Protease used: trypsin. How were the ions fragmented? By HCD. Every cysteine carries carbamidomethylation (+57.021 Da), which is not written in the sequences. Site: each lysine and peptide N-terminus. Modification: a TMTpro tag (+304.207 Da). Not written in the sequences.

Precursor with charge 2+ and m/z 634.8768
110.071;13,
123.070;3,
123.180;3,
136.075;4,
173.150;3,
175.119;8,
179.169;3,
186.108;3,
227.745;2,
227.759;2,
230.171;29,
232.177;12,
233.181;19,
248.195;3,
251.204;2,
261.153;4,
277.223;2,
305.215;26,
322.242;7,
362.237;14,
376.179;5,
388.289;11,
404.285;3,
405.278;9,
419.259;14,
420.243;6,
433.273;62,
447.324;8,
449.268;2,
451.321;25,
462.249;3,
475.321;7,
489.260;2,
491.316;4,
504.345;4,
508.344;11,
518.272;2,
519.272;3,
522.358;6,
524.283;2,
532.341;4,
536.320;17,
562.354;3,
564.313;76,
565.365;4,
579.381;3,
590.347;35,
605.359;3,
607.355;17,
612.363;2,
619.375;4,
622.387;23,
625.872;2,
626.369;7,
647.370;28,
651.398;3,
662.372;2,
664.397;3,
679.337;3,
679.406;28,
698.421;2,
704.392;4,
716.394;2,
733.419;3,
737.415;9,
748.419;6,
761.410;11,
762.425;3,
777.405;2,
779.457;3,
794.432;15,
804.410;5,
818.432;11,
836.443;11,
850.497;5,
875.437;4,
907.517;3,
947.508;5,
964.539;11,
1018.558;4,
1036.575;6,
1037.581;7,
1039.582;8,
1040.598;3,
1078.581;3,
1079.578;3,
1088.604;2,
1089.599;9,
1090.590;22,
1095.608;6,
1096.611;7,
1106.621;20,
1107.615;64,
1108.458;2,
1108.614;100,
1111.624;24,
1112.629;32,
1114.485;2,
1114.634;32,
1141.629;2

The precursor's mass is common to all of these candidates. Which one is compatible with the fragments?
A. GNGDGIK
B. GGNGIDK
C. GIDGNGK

Answer: C
Matched b and y ion counts: 4 for A, 6 for B and 12 for C.

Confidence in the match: 0.99
Fragment assignments: 305.215 is cleaved tag; 362.237 is b1+; 447.324 is a2+; 451.321 is y1+; 475.321 is b2+; 491.316 is y2-NH3+; 508.344 is y2+; 562.354 is a3+; 590.347 is b3+; 605.359 is y3-NH3+; 619.375 is a4+; 622.387 is y3+; 625.872 is parent-H2O++; 626.369 is parent-NH3++; 647.370 is b4+; 679.406 is y4+; 733.419 is a5+; 761.410 is b5+; 777.405 is y5-NH3+; 794.432 is y5+; 818.432 is b6+; 907.517 is y6+